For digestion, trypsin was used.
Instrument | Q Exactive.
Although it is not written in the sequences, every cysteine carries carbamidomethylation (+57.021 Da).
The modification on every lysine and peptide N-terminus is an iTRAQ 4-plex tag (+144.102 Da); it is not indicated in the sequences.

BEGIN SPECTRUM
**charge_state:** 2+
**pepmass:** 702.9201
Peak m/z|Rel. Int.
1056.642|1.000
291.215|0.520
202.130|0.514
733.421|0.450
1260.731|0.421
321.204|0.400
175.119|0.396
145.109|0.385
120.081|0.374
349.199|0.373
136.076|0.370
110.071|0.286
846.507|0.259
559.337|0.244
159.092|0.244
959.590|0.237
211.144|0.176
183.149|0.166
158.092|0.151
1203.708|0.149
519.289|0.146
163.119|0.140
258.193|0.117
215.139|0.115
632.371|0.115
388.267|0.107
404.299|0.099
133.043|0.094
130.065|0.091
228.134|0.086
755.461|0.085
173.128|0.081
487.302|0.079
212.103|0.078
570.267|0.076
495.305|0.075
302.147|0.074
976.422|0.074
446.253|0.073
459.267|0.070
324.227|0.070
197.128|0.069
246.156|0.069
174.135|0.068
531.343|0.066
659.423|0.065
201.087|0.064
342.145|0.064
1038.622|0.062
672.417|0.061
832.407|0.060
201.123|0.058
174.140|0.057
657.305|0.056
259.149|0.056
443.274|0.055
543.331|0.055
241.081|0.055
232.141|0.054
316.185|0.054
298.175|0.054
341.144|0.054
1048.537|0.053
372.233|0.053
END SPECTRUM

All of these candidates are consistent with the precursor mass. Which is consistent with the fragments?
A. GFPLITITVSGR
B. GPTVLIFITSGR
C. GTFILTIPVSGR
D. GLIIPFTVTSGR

GFPLITITVSGR, choice A.

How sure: 99%
Peak identities: 120.081 F immonium | 145.109 whole tag | 158.092 y1-17 | 173.128 int. TV-28 | 174.135 a1 | 175.119 y1 | 183.149 int. PL-28 | 197.128 int. IT-18 | 201.123 int. TV | 202.130 b1 | 211.144 int. PL | 215.139 int. IT | 232.141 y2 | 298.175 int. TIT-18 | 302.147 y3-17 | 316.185 int. TIT | 321.204 a2 | 324.227 int. PLI | 349.199 b2 | 446.253 b3 | 519.289 y5 | 531.343 a4 | 559.337 b4 | 632.371 y6 | 672.417 b5 | 733.421 y7 | 755.461 b6-18 | 846.507 y8 | 959.590 y9 | 1038.622 y10-18 | 1056.642 y10 | 1203.708 y11